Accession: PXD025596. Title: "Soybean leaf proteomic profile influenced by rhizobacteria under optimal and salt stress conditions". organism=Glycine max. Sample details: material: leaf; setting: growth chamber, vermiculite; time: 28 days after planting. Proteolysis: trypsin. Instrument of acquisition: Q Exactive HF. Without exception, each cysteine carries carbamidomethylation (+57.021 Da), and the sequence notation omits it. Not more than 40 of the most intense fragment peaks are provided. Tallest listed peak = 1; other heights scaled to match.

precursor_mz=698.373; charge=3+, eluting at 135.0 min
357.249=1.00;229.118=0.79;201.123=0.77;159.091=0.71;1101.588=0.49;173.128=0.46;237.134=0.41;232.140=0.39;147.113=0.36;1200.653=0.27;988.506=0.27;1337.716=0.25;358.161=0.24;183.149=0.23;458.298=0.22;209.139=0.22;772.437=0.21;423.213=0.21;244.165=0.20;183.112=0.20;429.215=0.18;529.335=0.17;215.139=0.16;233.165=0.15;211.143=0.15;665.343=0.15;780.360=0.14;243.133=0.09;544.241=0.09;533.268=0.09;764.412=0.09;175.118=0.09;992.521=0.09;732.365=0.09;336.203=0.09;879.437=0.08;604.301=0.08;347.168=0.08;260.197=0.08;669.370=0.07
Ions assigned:
  357.249 y3
  229.118 b2
  201.123 a2
  159.091 immonium W
  1101.588 y10
  237.134 internal VH
  147.113 y1
  1200.653 y11
  988.506 y9
  1337.716 y12
  358.161 internal DLE
  183.149 internal PL-CO
  458.298 y4
  209.139 internal VH-CO
  772.437 y7
  423.213 internal WVH
  429.215 internal LEW
  529.335 y5
  215.139 internal LE-CO
  211.143 internal PL
  243.133 internal LE
  544.241 internal DLEW
  992.521 b8
  336.203 internal VHV
  260.197 y2
  669.370 y12^2
Proposed peptides:
1. IDLEWVHVLSEGWATPLK: 0.99
Backbone bonds with an ion: 11 of 17
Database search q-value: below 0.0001
Observed mass: 2092.097 Da